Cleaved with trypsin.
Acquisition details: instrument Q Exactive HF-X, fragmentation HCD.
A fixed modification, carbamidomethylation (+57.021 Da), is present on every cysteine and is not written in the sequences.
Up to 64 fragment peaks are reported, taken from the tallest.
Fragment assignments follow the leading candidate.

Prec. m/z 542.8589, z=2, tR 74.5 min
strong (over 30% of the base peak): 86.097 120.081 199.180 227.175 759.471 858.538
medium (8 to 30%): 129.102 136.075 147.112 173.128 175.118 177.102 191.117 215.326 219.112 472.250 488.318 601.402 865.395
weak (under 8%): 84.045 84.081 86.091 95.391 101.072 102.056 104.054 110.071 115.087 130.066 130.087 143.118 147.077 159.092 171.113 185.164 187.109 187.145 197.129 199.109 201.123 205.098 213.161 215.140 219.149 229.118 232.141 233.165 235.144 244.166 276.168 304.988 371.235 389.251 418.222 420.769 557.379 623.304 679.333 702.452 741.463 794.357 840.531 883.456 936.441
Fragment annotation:
86.097: imm(L/I)
175.118: y1+
185.164: LV-CO internal
187.145: TI-CO internal
197.129: TI-H2O internal
199.180: a2+
213.161: LV internal
215.140: TI internal
227.175: b2+
276.168: y2+
371.235: y3-H2O+
389.251: y3+
420.769: y8-H2O++
488.318: y4+
601.402: y5+
702.452: y6+
741.463: y7-H2O+
759.471: y7+
840.531: y8-H2O+
858.538: y8+
Candidates:
* LLVGTIVLTR (99%)
Mods: none; Theoretical neutral mass: 1083.7016 Da; Precursor error: +1.5 ppm; Explained intensity: 53%; Backbone bonds with an ion: 8 of 9; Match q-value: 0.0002; Neutral mass: 1083.703 Da; Order taken from the database: none